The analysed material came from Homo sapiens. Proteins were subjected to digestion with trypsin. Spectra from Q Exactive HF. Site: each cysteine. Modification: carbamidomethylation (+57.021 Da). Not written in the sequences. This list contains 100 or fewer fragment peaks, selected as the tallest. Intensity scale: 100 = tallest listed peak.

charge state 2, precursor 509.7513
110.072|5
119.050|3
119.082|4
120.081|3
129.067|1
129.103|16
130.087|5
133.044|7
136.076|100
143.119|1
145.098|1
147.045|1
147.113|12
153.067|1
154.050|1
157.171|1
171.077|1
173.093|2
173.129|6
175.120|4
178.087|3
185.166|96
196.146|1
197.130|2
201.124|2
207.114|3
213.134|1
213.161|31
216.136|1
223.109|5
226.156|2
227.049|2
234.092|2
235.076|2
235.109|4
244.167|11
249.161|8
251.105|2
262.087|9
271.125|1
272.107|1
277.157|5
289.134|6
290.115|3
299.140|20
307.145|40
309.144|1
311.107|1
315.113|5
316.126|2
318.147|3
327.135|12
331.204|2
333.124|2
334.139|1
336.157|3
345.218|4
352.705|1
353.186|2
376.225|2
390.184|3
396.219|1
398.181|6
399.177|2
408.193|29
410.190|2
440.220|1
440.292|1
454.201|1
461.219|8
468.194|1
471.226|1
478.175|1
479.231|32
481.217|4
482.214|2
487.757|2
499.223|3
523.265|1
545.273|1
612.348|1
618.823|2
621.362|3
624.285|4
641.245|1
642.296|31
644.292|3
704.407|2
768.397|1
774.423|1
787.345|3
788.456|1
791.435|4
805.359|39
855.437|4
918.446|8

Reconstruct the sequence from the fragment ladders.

The precursor appears at m/z 509.7513 with charge 2+; its neutral mass is 1017.488 Da.

y ladder (C-terminus first), start = water + proton (19.018):
y1 147.113: +128.095 = K
y2 244.167: +97.054 = P
y3 345.218: +101.051 = T
y5 621.362: +276.144 = possibly L/I + Y
y6 768.397: +147.035 = M(+15.99)
y7 855.437: +87.040 = S
The last y ion falls 163.06 short of MH+, which corresponds to Y

Combined: YSM(+15.99){276.144}TPK. These steps give only the mass of each gap.

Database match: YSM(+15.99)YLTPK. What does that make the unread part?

276.144: YL, 276.147 by calculation
Its calculated mass is 1017.484 Da, and the precursor gives 1017.488.

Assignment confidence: almost certain
Marked peaks:
  129.103 y1-18
  130.087 y1-17
  136.076 Y immonium
  147.113 y1
  223.109 a2
  226.156 y2-18
  244.167 y2
  251.105 b2
  334.139 b3-64
  345.218 y3
  440.292 y4-18
  621.362 y5
  768.397 y6
  791.435 y7-64
  855.437 y7